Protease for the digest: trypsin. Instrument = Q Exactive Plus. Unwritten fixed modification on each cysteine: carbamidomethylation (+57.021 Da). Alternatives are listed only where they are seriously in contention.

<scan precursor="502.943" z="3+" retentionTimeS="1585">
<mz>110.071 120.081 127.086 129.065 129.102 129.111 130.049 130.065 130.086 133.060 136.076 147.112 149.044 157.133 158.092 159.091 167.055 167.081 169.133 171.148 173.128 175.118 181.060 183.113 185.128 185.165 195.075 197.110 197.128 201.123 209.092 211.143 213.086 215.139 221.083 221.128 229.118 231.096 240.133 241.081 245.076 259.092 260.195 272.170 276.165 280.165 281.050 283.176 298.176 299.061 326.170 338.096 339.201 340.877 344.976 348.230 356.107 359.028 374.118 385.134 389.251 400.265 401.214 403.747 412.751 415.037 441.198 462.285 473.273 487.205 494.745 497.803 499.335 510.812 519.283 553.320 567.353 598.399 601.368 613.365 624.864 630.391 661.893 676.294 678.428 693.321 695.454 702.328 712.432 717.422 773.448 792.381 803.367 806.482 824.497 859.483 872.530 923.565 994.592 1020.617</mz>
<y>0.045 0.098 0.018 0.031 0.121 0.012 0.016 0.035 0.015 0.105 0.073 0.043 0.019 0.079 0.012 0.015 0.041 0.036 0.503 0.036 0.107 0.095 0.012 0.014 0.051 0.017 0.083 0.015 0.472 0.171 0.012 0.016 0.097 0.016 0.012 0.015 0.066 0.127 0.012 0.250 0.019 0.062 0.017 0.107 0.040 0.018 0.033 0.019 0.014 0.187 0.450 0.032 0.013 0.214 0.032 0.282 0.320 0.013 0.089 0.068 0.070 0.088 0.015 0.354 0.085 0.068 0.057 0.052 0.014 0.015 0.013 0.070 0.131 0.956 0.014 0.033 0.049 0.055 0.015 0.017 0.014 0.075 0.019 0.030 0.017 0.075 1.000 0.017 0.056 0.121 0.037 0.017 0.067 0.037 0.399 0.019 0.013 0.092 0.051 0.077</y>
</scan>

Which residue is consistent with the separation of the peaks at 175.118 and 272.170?
The gap equals 97.052 and corresponds to proline (P), which has a residue mass of 97.053.

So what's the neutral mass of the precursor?
First m/z − 1.00728, then × 3: 1505.807 Da.

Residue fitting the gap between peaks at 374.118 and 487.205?
The gap is 113.087, which matches leucine or isoleucine (L/I), residue mass 113.084.

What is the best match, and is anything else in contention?
EEDLPVEPVVKPR
Posterior probability: 0.99

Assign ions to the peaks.
y_1-NH3 = 158.092, int(PV-CO) = 169.133, y_1 = 175.118, int(PV) = 197.128, int(DL-CO) = 201.123, int(LP) = 211.143, int(DL) = 229.118, a_2 = 231.096, b_2-H2O = 241.081, int(ED) = 245.076, b_2 = 259.092, y_2 = 272.170, int(DLP) = 326.170, y_6²⁺ = 348.230, b_3-H2O = 356.107, b_3 = 374.118, y_3 = 400.265, y_7-H2O²⁺ = 403.747, y_7²⁺ = 412.751, y_8²⁺ = 462.285, b_4 = 487.205, y_4 = 499.335, y_9²⁺ = 510.812, y_10²⁺ = 567.353, y_5 = 598.399, y_11²⁺ = 624.864, y_6-NH3 = 678.428, y_6 = 695.454, y_7-H2O = 806.482, y_7 = 824.497, y_8 = 923.565, y_9 = 1020.617

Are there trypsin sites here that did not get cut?
None present.

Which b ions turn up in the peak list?
b2, b3 and b4.

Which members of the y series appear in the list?
y1, y2, y3, y4, y5, y6, y7, y8, y9, y10 and y11.

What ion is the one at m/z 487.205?
The m/z 487.205 peak is b_4, meaning the first 4 residues (EEDL), charge 1+.